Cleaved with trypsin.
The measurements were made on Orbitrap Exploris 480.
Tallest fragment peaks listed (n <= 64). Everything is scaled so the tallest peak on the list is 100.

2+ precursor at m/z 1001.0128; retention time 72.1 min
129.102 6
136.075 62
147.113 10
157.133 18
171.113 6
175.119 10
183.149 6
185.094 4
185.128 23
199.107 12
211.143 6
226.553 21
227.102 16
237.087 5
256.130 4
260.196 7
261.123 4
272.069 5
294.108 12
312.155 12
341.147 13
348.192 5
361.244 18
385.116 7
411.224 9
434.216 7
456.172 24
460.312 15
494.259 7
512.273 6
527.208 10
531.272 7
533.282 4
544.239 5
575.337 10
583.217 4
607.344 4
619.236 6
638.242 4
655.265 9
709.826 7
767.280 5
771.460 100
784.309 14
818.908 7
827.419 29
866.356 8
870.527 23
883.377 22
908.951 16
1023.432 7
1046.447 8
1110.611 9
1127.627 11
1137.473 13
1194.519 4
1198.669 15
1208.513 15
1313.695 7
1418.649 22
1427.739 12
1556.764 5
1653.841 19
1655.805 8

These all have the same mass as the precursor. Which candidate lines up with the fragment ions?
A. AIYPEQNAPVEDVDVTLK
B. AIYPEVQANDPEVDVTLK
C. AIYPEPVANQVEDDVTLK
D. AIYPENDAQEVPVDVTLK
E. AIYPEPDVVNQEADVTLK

D. Matches among the b and y ions: 12 for A, 12 for B, 12 for C, 17 for D and 12 for E.

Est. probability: 0.99
Peak labels:
y7: 771.460
immonium Y: 136.075
y15^2: 827.419
PEND internal: 456.172
b2: 185.128
y8: 870.527
y15: 1653.841
y3: 361.244
a2: 157.133
PE internal: 227.102
y16^2: 908.951
y11: 1198.669
y4: 460.312
PEN internal: 341.147
y13: 1427.739
PVD internal: 312.155
PE-CO internal: 199.107
y10: 1127.627
y1: 147.113
PENDA internal: 527.208
y5: 575.337
PENDAQ internal: 655.265
y10-NH3: 1110.611
VPVD internal: 411.224
y2: 260.196
y15-NH3^2: 818.908
y12: 1313.695
y1-H2O: 129.102
PVDVT internal: 512.273
b3: 348.192
y14: 1556.764
YP internal: 261.123